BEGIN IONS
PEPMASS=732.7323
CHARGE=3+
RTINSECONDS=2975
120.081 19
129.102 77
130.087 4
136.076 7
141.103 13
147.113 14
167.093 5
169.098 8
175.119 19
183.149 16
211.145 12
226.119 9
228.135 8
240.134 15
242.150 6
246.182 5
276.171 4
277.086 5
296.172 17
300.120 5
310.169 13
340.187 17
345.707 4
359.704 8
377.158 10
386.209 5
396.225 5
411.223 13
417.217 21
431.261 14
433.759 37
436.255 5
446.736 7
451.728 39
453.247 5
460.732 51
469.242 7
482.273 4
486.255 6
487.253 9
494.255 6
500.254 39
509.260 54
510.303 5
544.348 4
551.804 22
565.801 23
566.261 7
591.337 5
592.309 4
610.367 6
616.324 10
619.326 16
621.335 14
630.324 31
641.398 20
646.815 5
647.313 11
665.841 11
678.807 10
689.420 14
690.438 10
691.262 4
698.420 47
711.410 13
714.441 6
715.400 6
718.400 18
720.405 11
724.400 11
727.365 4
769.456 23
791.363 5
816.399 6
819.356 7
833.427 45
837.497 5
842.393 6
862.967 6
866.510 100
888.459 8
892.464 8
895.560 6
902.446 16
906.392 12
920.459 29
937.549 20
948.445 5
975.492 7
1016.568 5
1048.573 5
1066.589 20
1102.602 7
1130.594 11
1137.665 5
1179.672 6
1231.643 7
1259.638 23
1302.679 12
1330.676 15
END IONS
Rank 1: [Gln->pyro-Glu]-QRLTHVDSPLEAPAGPLGQVK, 99%
Modified residues: cyclisation to pyroglutamate on the N-terminus | Elemental formula: C97H158N28O30 | Calculated mass: 2195.1699 Da | Share of listed intensity explained: 72% | Protein match: Extended synaptotagmin-1 (ESYT1, Q9BSJ8) | Location: 956-976 | Observed mass: 2195.175 Da | Order not fixed by the main ion series: Q1-T4, G18-Q19
Assignments:
| m/z | ion |
|---|---|
| 147.113 | y1 |
| 246.182 | y2 |
| 431.261 | y4 |
| 544.348 | y5 |
| 641.398 | y6 |
| 698.420 | y7 |
| 769.456 | y8 |
| 866.510 | y9 |
| 433.759 | y9^2 |
| 937.549 | y10 |
| 1066.589 | y11 |
| 1179.672 | y12 |
| 482.273 | b4 |
| 619.326 | b5 |
| 310.169 | b5^2 |
| 718.400 | b6 |
| 359.704 | b6^2 |
| 833.427 | b7 |
| 417.217 | b7^2 |
| 920.459 | b8 |
| 460.732 | b8^2 |
| 509.260 | b9^2 |
| 1130.594 | b10 |
| 565.801 | b10^2 |
| 1259.638 | b11 |
| 630.324 | b11^2 |
| 1330.676 | b12 |
| 665.841 | b12^2 |
| 129.102 | y1-18 |
| 130.087 | y1-17 |
| 1048.573 | y11-18 |
| 816.399 | b7-17 |
| 902.446 | b8-18 |
| 451.728 | b8-18^2 |
| 500.254 | b9-18^2 |
| 591.337 | a5 |
| 892.464 | a8 |
| 1102.602 | a10 |
| 1231.643 | a11 |
| 1302.679 | a12 |
| 141.103 | AP-28 internal |
| 169.098 | AP internal |
| 183.149 | PL-28 internal |
| 211.145 | PL internal |
| 226.119 | PAG internal |
| 228.135 | QV internal |
| 240.134 | APA internal |
| 300.120 | DSP internal |
| 340.187 | PLE internal |
| 396.225 | PLGQ internal |
| 411.223 | PLEA internal |
| 436.255 | PAGPL internal |

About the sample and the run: Sampled organism(s): Homo sapiens. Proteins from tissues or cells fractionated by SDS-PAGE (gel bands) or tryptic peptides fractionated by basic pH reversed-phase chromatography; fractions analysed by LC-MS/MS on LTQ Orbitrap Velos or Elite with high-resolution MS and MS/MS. Conditions of this sample: clinical group: histologically normal; time: adult; material: natural killer cells; extract: basic reversed-phase peptide fractionation; method: basic reversed-phase fractionation, LTQ Orbitrap Elite; fraction: 07. The protease used was trypsin. Fragmentation | HCD.